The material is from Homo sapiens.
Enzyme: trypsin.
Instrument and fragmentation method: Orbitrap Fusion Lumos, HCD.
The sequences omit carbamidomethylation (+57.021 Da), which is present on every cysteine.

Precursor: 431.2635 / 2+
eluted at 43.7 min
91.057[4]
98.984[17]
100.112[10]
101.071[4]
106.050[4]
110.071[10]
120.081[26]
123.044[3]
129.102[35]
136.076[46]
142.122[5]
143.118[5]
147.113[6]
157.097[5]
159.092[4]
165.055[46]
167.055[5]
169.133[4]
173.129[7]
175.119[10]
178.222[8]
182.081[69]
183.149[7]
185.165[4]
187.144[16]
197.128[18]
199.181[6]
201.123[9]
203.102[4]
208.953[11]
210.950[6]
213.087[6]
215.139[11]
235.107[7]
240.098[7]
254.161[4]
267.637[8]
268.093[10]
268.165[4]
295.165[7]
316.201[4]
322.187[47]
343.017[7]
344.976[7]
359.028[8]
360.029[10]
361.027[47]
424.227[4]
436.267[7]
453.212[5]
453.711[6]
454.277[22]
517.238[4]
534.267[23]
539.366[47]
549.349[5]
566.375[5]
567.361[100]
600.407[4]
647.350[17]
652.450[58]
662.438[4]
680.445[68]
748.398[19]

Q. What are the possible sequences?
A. RPLSLLY
ID confidence: fairly confident

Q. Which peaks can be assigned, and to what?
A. 182.081 = y1 | 295.165 = y2 | 254.161 = b2 | 454.277 = b4 | 567.361 = b5 | 680.445 = b6 | 436.267 = b4-H2O | 549.349 = b5-H2O | 662.438 = b6-H2O | 539.366 = a5 | 652.450 = a6 | 136.076 = Imm-Y

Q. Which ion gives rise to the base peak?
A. The peak at m/z 567.361 is assigned to b5, which represents the first 5 residues (RPLSL), charge 1+.

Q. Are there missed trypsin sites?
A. No.

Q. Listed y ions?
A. y1 and y2.

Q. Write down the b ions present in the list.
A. b2, b4, b5 and b6.